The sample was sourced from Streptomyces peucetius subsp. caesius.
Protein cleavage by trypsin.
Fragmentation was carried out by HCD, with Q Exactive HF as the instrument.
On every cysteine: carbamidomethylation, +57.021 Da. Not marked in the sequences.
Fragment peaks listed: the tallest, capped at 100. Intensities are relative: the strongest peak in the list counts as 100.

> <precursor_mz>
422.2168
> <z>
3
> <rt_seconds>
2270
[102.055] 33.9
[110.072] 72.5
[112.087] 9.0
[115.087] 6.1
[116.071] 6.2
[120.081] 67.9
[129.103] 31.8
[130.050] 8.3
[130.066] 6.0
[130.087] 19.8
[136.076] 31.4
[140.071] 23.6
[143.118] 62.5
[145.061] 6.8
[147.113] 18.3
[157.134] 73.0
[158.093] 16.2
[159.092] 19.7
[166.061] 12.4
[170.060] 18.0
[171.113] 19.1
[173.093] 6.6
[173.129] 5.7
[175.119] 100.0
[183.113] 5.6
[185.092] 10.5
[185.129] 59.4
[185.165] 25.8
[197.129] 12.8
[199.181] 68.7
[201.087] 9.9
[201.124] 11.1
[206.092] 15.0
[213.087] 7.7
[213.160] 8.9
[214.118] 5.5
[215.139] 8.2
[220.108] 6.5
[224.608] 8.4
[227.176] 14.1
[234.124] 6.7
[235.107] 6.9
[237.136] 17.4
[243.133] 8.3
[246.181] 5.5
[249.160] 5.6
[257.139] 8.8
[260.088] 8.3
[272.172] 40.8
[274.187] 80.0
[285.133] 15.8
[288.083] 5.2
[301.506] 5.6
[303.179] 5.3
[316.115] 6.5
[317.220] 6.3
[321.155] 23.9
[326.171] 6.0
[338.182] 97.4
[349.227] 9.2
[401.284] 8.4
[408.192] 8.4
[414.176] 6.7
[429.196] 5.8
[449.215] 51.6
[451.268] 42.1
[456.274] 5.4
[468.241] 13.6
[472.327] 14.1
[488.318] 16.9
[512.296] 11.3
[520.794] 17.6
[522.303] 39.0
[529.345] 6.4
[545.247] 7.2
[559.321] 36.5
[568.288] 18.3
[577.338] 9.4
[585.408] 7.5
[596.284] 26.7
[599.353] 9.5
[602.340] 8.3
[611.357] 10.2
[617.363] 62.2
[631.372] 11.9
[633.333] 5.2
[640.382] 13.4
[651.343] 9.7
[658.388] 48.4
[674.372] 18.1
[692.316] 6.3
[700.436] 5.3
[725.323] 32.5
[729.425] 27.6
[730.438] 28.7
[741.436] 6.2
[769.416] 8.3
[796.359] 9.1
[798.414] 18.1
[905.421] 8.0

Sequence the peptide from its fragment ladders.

The uncharged mass of the precursor at m/z 422.2168 (3+) is 1263.629 Da.

y series, reading in from the C-terminus, initial value water plus a proton (19.018):
y1 175.119: +156.101 = R
y2 338.182: +163.063 = Y
y3 451.268: +113.086 = L/I
y4 522.303: +71.035 = A
y5 651.343: +129.040 = E
y6 798.414: +147.071 = F
MH+ - last y ion: 466.22 = a stretch that the mass alone does not identify

Partial sequence: <466.22>FEALYR. Leu and Ile weigh the same, so both are written L.

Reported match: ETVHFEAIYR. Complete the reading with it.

- ETVH: calculated 466.218, observed 466.22
The peptide's calculated mass is 1263.625 Da.

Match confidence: near certain
Matched peaks: 175.119 is y1; 338.182 is y2; 110.072 is imm(H); 120.081 is imm(F); 449.215 is b4-H2O; 451.268 is y3; 522.303 is y4; 102.055 is a1; 725.323 is b6-H2O; 136.076 is imm(Y); 596.284 is b5-H2O; 321.155 is y2-NH3; 798.414 is y6; 158.093 is y1-NH3; 468.241 is y7²⁺; 651.343 is y5; 796.359 is b7-H2O; 112.087 is imm(R-NH3); 213.087 is b2-H2O; 414.176 is int. HFE; 633.333 is y5-H2O